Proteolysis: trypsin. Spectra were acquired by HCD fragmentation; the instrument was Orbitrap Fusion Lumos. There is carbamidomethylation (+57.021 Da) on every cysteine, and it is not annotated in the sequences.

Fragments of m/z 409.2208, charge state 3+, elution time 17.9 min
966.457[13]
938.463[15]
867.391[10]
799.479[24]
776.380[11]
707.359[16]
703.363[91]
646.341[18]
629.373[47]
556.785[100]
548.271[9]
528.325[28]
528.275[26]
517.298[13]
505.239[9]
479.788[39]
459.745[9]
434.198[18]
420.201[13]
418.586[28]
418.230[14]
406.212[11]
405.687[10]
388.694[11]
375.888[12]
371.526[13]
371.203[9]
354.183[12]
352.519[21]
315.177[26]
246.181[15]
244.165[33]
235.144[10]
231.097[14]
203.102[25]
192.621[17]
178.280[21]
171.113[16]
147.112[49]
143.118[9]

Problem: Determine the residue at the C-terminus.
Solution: K (lysine).

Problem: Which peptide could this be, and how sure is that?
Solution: LGHRENLCVK [99%]

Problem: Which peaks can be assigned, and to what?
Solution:
a2	143.12
y1	147.11
b2	171.11
y2	246.18
y8(3+)	352.52
b6(2+)	354.18
y9(3+)	371.53
y3	406.21
y7(2+)	459.75
y8(2+)	528.28
y9-17(2+)	548.27
y9(2+)	556.79
b6	707.36